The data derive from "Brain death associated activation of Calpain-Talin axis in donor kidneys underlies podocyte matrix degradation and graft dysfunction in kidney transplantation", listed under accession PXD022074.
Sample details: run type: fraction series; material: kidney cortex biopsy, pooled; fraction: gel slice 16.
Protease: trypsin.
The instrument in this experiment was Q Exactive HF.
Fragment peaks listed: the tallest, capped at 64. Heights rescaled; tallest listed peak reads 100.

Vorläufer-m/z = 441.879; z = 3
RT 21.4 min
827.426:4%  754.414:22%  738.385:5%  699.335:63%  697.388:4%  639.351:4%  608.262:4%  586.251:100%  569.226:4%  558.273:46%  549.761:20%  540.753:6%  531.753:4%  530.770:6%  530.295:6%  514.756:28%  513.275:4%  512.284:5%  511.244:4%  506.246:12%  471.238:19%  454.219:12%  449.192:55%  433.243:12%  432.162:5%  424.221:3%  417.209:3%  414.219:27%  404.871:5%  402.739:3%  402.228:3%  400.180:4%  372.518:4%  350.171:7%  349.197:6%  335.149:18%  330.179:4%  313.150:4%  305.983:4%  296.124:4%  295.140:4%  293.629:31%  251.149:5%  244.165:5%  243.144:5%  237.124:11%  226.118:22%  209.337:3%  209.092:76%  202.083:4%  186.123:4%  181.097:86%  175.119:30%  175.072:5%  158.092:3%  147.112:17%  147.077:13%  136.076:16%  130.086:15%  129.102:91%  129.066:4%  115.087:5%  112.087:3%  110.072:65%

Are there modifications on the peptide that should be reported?
Yes - cyclisation to pyroglutamate on the N-terminus and carbamidomethylation on C10.

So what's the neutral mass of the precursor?
Subtract 1.00728 from the m/z and multiply the result by 3: 1322.615 Da.

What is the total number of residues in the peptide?
The peptide is 11 residues long.

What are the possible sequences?
[-17.0265]-QPSSNKLHNC[+57.0215]R
Reliability: very strong

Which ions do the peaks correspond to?
110.072 → Imm-H
112.087 → Imm-R-NH3
147.077 → internal SS-CO
158.092 → y1-NH3
175.072 → internal SS
175.119 → y1
181.097 → a2
202.083 → internal SN
209.092 → b2
243.144 → internal NK
251.149 → internal LH
293.629 → y4++
296.124 → b3
313.150 → b6++
330.179 → internal SNK
335.149 → y2
350.171 → y5++
372.518 → y9+++
404.871 → y10+++
414.219 → y6++
417.209 → internal SSNK
432.162 → y3-NH3
449.192 → y3
471.238 → y7++
506.246 → y8-NH3++
514.756 → y8++
549.761 → y9-NH3++
558.273 → y9++
569.226 → y4-NH3
586.251 → y4
608.262 → b6-NH3
699.335 → y5
738.385 → b7
827.426 → y6